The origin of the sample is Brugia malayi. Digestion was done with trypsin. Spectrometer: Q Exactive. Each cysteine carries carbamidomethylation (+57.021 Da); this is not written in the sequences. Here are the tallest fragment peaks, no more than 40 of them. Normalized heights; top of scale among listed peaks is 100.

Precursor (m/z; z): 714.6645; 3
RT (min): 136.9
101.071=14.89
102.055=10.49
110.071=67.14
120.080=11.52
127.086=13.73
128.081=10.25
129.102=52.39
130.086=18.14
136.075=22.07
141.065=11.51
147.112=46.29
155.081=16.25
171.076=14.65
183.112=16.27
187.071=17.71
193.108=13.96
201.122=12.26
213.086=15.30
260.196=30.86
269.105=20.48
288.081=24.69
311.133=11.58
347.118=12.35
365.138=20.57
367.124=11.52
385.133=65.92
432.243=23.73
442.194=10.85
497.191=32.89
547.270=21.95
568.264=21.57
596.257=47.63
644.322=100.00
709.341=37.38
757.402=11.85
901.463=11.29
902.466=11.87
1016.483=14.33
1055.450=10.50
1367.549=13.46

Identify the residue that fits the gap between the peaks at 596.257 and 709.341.
Observed difference: 113.084. Matching residue: leucine or isoleucine (L/I). Residue mass: 113.084.

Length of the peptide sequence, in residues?
Peptide length = 21 residues.

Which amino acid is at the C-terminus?
K, lysine.

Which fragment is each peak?
147.11 -> y1 | 260.20 -> y2 | 432.24 -> y4 | 547.27 -> y5 | 644.32 -> y6 | 757.40 -> y7 | 901.46 -> y9 | 1016.48 -> y10 | 269.11 -> b2 | 497.19 -> b4 | 596.26 -> b5 | 709.34 -> b6 | 1055.45 -> b10 | 129.10 -> y1-H2O | 130.09 -> y1-NH3 | 365.14 -> b3-H2O | 1367.55 -> b14-H2O | 568.26 -> a5 | 183.11 -> int. SL-H2O | 187.07 -> int. DA | 201.12 -> int. SL | 213.09 -> int. PN(+0.98) | 288.08 -> int. N(+0.98)GD | 347.12 -> int. GSSD | 385.13 -> int. PN(+0.98)GD | 110.07 -> imm. H | 902.47 -> y9 isotope

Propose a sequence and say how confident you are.
1) HMNNVLGSSDADGSLPN(+0.98)GDIK	99%

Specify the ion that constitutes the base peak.
Peak m/z 644.322 -> y6: the last 6 residues (PNGDIK), charge 1+.

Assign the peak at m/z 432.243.
m/z 432.243 is assigned as y4, that is, the last 4 residues (GDIK), charge 1+.

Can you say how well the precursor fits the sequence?
Computed m/z 714.6638, giving +1.0 ppm error.